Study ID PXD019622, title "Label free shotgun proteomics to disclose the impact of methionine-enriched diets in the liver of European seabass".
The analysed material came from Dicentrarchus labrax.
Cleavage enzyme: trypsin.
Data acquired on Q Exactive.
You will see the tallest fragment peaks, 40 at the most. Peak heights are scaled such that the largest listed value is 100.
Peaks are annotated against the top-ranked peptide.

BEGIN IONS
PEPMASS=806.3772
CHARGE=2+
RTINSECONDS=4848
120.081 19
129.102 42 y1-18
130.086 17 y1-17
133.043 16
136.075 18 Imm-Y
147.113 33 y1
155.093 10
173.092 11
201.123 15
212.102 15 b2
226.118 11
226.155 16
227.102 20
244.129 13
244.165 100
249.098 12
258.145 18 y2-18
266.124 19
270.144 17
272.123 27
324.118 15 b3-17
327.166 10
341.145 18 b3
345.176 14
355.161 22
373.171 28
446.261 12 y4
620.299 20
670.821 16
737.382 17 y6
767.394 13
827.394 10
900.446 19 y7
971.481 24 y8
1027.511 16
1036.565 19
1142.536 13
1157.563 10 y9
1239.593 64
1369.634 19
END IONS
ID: NPENWAYYQGLEK
Posterior probability: 99%
Alternatives: nothing close
Mods: none
Formula: C74H102N18O23
Theoretical neutral mass: 1610.7365 Da
Bond coverage: 8 of 12
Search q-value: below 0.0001
Protein match: N-alpha-acetyltransferase 15, NatA auxiliary subunit a (naa15a, A0A8P4GHH3)